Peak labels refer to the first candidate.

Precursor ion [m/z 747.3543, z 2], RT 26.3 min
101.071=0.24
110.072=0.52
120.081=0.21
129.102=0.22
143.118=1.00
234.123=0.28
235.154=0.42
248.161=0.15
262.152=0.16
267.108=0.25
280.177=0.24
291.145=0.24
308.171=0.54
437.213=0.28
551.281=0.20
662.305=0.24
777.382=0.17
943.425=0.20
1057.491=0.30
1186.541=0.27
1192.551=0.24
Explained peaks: immonium Q at 101.071, immonium H at 110.072, immonium F at 120.081, y1-H2O at 129.102, a1 at 143.118, internal-HE at 267.108, a2 at 280.177, b2 at 308.171, b3 at 437.213, y4 at 551.281, y10++ at 662.305, b7 at 943.425, y8 at 1057.491, y9 at 1186.541
Top candidate: [+57.0215]-LHEYNTQFQEK (prob. 0.30); or other (prob. 0.70)
Observed mass: 1492.694 Da

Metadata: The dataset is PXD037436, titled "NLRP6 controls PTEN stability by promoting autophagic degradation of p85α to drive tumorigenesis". The sample was obtained from Homo sapiens. The sample: treatment: Flag-p85α plasmid transfection; extract: anti-Flag immunoprecipitation, SDS-PAGE in-gel digest. Peptides were generated by digestion with trypsin. Spectra were acquired by HCD fragmentation; the instrument was Q Exactive.